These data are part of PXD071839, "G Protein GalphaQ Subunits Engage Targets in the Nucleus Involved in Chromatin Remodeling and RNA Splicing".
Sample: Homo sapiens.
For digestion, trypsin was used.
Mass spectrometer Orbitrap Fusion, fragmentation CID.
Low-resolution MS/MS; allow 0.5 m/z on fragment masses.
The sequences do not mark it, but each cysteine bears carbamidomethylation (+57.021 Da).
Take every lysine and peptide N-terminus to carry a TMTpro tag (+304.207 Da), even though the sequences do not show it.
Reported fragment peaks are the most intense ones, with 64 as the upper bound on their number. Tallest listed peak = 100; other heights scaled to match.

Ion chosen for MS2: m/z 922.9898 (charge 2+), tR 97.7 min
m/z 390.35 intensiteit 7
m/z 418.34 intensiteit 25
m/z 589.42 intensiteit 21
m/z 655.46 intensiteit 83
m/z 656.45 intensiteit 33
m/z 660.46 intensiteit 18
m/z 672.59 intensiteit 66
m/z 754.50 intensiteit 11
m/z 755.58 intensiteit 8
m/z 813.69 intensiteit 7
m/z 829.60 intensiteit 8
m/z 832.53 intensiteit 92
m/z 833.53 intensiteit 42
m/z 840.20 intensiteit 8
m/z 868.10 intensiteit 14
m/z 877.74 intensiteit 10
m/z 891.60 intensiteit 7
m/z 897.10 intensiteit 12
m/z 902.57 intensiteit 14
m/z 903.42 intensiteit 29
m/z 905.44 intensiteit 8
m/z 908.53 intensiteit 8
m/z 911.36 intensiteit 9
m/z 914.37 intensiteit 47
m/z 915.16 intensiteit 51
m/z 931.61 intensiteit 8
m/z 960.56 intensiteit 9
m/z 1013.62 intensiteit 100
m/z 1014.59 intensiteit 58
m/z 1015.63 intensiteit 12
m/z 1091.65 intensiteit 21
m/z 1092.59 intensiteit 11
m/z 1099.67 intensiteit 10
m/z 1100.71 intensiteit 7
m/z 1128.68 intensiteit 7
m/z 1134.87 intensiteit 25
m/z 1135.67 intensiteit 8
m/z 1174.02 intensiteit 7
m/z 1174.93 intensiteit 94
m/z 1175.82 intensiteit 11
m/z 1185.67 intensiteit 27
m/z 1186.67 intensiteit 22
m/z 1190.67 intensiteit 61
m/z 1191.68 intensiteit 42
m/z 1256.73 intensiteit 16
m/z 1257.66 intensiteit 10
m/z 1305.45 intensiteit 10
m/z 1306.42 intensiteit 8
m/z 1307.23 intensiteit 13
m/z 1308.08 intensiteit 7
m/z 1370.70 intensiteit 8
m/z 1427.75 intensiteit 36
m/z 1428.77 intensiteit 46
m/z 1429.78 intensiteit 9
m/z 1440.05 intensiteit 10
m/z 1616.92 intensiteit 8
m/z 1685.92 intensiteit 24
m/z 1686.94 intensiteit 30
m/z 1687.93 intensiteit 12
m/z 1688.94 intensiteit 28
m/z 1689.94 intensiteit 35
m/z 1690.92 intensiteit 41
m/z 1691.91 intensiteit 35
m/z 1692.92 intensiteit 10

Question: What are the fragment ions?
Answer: a1 at 390.35; b1 at 418.34; b3 at 589.42; y6 at 655.46; y6 isotope at 656.45; b4 at 660.46; y7 at 754.50; b6 at 832.53; b6 isotope at 833.53; prec-H2O++ at 914.37; b7 at 931.61; y9 at 1013.62; y9 isotope at 1014.59; b8 at 1091.65; b8 isotope at 1092.59; y10 at 1128.68; y11 at 1185.67; y11 isotope at 1186.67; b9 at 1190.67; b9 isotope at 1191.68; y12 at 1256.73; y12 isotope at 1257.66; y13 at 1370.70; y14 at 1427.75

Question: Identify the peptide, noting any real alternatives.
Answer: LGNAGDVCVPQASPR
How sure: very strong, 99%

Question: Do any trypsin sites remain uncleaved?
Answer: There are none.